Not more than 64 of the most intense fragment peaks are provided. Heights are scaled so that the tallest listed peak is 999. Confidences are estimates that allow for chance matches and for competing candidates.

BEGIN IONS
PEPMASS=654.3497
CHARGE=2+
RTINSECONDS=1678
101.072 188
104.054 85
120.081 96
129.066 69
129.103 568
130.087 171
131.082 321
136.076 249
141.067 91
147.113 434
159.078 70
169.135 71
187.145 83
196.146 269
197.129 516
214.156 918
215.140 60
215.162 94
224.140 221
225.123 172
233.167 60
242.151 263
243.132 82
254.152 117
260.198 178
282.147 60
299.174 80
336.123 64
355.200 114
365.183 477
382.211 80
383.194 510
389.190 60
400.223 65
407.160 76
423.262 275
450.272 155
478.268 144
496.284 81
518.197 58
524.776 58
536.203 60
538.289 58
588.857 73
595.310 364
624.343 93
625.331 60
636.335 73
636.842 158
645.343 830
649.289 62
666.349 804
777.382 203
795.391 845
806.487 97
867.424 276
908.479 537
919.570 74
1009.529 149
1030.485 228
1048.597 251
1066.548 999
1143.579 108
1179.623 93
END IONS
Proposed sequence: QLGTLEAGDYIK (0.99)
Mods: none
Molecular formula: C58H94N14O20
Intensity explained: 81%
Neutral mass: 1306.685 Da
Order taken from the database: none
Fragment assignments: 101.072 a1, 129.066 int AG, 129.103 y1-H2O, 130.087 y1-NH3, 131.082 int GT-CO, 136.076 Imm-Y, 141.067 int GT-H2O, 147.113 y1, 159.078 int GT, 187.145 int TL-CO, 197.129 int TL-H2O, 214.156 a2, 215.140 int TL, 224.140 b2-H2O, 225.123 b2-NH3, 242.151 b2, 260.198 y2, 282.147 b3-NH3, 299.174 b3, 336.123 int GDY, 382.211 b4-H2O, 383.194 b4-NH3, 389.190 y7-H2O^2+, 400.223 b4, 407.160 int AGDY, 423.262 y3, 496.284 b5-NH3, 524.776 y10-H2O^2+, 538.289 y4, 595.310 y5, 624.343 b6-H2O, 645.343 p-H2O^2+, 666.349 y6, 777.382 y7-H2O, 795.391 y7, 867.424 b9-H2O, 908.479 y8, 1009.529 y9, 1030.485 b10-H2O, 1066.548 y10, 1143.579 b11-H2O, 1179.623 y11

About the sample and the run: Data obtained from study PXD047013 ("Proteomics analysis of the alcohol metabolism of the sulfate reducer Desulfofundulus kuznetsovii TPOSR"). Origin (species): Desulfofundulus sp. TPOSR. Sample conditions: strain: TPOSR (DSM 110707); genome: GCF_011393055.1; material: cells; treatment: lactate (20 mM) as electron donor; time: mid-exponential phase. The peptides result from digestion with trypsin. Instrument: Orbitrap Exploris 480, HCD.